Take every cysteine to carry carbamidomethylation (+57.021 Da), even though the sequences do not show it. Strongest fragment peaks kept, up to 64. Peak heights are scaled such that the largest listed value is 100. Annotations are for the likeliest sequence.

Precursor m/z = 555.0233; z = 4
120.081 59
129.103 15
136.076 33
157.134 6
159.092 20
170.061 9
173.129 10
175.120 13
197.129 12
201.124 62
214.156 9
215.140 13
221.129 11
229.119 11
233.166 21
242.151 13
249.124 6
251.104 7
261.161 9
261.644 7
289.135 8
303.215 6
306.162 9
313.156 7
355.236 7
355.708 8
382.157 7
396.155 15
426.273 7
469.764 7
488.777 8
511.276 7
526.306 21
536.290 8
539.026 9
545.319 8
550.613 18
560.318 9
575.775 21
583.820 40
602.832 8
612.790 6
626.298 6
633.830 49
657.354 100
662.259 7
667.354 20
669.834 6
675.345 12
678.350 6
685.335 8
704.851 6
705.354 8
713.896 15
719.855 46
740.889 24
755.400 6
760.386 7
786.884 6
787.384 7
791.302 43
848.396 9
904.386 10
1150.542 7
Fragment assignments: 657.354 [y10 2+], 120.081 [imm F], 791.302 [b6], 583.820 [y9 2+], 526.306 [y8 2+], 713.896 [y11 2+], 396.155 [b6 2+], 175.120 [y1], 904.386 [b7], 539.026 [precursor-CH4SO 4+], 355.708 [y5 2+], 662.259 [b5], 469.764 [y7 2+]
Putative peptide: M[Oxidation]ERDNEIFDIIDREHLR - 99%
PTMs: oxidation on M1; Elemental formula: C93H149N29O32S; Monoisotopic mass: 2216.0644 Da; Precursor error: -0.1 ppm; Cleavages seen: 8 of 16; Residues whose order the peaks leave open: M1-N5, I11-D12, R13-L16

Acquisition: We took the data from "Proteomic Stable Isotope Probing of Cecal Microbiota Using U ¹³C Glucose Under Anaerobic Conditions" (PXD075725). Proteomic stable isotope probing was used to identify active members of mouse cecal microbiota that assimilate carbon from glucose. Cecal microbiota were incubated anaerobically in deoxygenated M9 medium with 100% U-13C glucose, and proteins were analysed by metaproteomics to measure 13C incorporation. Experimental condition: organism: mouse cecal microbiota; treatment: 100% U-13C glucose labelling; medium: deoxygenated M9 medium with 0.3 g/L sodium thioglycolate; setting: anaerobic incubation. Digestion protease: trypsin. MS instrument: Orbitrap Fusion Lumos | fragmentation: HCD.